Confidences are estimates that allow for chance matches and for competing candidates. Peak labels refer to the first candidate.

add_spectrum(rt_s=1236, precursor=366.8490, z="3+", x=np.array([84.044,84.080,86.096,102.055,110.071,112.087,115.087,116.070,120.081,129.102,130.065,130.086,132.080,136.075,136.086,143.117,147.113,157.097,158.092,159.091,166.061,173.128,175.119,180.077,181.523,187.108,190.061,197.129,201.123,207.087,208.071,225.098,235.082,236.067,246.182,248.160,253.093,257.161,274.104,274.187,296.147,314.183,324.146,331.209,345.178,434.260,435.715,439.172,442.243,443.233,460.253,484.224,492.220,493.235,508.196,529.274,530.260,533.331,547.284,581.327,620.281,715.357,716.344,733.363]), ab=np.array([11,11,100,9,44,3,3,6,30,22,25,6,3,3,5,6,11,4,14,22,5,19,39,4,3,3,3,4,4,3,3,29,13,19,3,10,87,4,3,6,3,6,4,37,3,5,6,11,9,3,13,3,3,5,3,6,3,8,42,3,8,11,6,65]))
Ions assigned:
mz,ion
84.044,immonium E-H2O
86.096,immonium L/I
102.055,immonium E
110.071,immonium H
112.087,immonium R-NH3
129.102,GV-CO internal
157.097,GV internal
158.092,y1-NH3
159.091,immonium W
175.119,y1
201.123,a2
225.098,DH-CO internal
253.093,DH internal
257.161,y2-NH3
274.104,SEG internal
274.187,y2
314.183,y3-NH3
324.146,HW internal
331.209,y3
435.715,y7 2+
439.172,DHW internal
442.243,y4-H2O
460.253,y4
484.224,y8-H2O 2+
529.274,y5-H2O
530.260,y5-NH3
547.284,y5
715.357,y6-H2O
733.363,y6
Top hit: IDHWSEGVR (high, 99%)
Modifications: none; Formula: C48H71N15O15; Theoretical neutral mass: 1097.5254 Da; Precursor mass error: -0.2 ppm; Explained intensity: 71%; Bonds covered: 7 of 8; Organism: Toxoplasma gondii; Observed mass: 1097.525 Da

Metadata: The sample was prepared from Toxoplasma gondii ME49. Experimental condition: strain: ME49; extract: in-gel tryptic digest. Proteins were digested with trypsin. Measurements were performed with Orbitrap Eclipse as the instrument.